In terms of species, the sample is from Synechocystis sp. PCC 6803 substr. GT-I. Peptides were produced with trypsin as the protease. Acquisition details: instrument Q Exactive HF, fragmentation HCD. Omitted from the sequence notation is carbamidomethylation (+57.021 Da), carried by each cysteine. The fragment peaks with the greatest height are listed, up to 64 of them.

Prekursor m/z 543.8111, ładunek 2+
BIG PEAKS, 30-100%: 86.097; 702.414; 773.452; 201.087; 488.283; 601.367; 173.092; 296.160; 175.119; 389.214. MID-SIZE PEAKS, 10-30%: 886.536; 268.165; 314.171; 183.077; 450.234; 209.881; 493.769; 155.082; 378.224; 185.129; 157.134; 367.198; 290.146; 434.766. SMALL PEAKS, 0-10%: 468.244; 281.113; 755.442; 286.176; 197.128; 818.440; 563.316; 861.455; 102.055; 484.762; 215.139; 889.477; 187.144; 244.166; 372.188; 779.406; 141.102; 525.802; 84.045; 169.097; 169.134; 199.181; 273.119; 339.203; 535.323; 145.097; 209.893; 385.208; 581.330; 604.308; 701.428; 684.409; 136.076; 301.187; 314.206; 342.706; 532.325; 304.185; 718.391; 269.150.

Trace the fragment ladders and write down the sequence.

In neutral form, the 2+ precursor at m/z 543.8111 has a mass of 1085.608 Da.

From the C-terminus, the y series, with water plus one proton (19.018) as its origin:
y1 175.119: +156.101 = R
y2 290.146: +115.027 = a gap consistent with D
y3 389.214: +99.068 = V
y4 488.283: +99.069 = V
y5 601.367: +113.084 = L/I
y6 702.414: +101.047 = T
y7 773.452: +71.038 = A
y8 886.536: +113.084 = L/I
Last y ion to whole peptide (MH+): 200.08 = maybe A + E; order not shown

Beginning at a proton (1.007), read the b ions from the N-terminus:
b2 201.087: +200.080 = maybe A + E; order not shown
b3 314.171: +113.084 = L/I
b4 385.208: +71.037 = A

That gives <200.080>LATLVV<115.027>R; these steps do not settle the rest. Any L could be I.

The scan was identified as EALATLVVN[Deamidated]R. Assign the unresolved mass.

The gap of 200.080 is EA, calculated 200.080.
The gap of 115.027 is N[Deamidated], calculated 115.027.
Peptide mass: 1085.608 Da (calculated).

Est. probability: 99%
Annotated peaks:
m/z 84.045: imm. E-H2O
m/z 86.097: imm. L/I
m/z 102.055: a1
m/z 157.134: internal-AL-CO
m/z 173.092: a2
m/z 175.119: y1
m/z 183.077: b2-H2O
m/z 185.129: internal-AL
m/z 187.144: internal-TL-CO
m/z 197.128: internal-TL-H2O
m/z 201.087: b2
m/z 215.139: internal-TL
m/z 273.119: y2-NH3
m/z 286.176: a3
m/z 290.146: y2
m/z 296.160: b3-H2O
m/z 301.187: y5 2+
m/z 314.171: b3
m/z 314.206: internal-TLV
m/z 342.706: y6-H2O 2+
m/z 367.198: b4-H2O
m/z 372.188: y3-NH3
m/z 378.224: y7-H2O 2+
m/z 385.208: b4
m/z 389.214: y3
m/z 434.766: y8-H2O 2+
m/z 468.244: b5-H2O
m/z 488.283: y4
m/z 581.330: b6-H2O
m/z 601.367: y5
m/z 684.409: y6-H2O
m/z 702.414: y6
m/z 755.442: y7-H2O
m/z 773.452: y7
m/z 886.536: y8